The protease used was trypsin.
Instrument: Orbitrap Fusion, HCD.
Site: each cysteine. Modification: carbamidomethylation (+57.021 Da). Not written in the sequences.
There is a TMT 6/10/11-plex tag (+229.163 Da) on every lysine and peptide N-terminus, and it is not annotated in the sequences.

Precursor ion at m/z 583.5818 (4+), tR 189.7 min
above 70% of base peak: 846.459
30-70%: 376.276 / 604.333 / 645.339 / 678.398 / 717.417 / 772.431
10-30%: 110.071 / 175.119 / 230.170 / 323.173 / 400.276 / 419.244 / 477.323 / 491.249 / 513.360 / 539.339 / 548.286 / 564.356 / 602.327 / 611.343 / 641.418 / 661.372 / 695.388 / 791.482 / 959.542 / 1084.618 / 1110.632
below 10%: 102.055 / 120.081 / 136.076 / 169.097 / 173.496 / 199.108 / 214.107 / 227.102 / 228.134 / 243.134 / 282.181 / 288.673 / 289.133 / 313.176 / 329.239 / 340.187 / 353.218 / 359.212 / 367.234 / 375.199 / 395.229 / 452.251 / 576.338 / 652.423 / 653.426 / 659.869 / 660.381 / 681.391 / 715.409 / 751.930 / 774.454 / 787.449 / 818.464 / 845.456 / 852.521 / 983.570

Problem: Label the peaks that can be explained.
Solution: immonium E (102.055) | immonium H (110.071) | y1 (175.119) | whole tag (230.170) | int(PAL) (282.181) | y2-NH3 (289.133) | y5²⁺ (323.173) | b1 (329.239) | int(IPE) (340.187) | int(PALA) (353.218) | b2 (400.276) | y3 (419.244) | b3 (513.360) | y4 (548.286) | b9²⁺ (611.343) | b4 (641.418) | y5 (645.339) | b10²⁺ (659.869) | b11²⁺ (695.388) | b12²⁺ (751.930) | b13²⁺ (787.449) | b7 (983.570) | b8 (1084.618) | y10 (1110.632)

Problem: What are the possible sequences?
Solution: VAIQLNDTHPALAIPELMR
P(correct): 99%
Probably mixed in: TCILEILNSTK, charge 3, m/z 584.01; its peaks: y1 (376.276) | y2 (477.323) | b2 (491.249) | y3 (564.356) | b3 (604.333) | y4 (678.398) | b4 (717.417) | y5 (791.482) | b5 (846.459) | b6 (959.542)